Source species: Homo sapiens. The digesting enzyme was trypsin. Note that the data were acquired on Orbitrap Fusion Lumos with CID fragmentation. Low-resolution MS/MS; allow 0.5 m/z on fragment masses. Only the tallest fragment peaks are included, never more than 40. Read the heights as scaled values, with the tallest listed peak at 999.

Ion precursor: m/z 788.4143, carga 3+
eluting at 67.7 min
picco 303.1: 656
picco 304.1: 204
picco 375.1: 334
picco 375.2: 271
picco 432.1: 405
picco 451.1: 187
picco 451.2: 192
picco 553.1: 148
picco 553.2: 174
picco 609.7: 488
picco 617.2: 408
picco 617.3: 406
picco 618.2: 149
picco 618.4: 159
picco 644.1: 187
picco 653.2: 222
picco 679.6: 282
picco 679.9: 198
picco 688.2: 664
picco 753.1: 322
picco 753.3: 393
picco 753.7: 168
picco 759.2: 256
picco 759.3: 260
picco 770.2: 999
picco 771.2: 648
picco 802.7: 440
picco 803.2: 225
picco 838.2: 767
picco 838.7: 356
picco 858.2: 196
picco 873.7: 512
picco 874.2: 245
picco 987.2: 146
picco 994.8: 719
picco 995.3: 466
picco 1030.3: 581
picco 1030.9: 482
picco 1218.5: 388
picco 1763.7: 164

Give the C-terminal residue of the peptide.
Residue: arginine (R).

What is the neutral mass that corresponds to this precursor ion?
2362.221 Da, from (m/z − 1.00728) × 3.

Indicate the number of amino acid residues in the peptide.
The peptide is 18 residues long.

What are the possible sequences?
(+304.21)-LAETQEEISAEVAAK(+114.03)AER
Confidence: highly likely

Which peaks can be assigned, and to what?
375.1: y3 | 617.2: y4 | 688.2: y5 | 759.3: y6 | 858.2: y7 | 987.2: y8 | 553.2: b7++ | 1218.5: b8 | 653.2: b9++ | 753.3: b11++ | 802.7: b12++ | 838.2: b13++ | 874.2: b14++ | 994.8: b15++ | 1030.3: b16++ | 644.1: b9-H2O++ | 679.6: b10-H2O++

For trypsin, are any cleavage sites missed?
None present.

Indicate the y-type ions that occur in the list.
y3, y4, y5, y6, y7 and y8.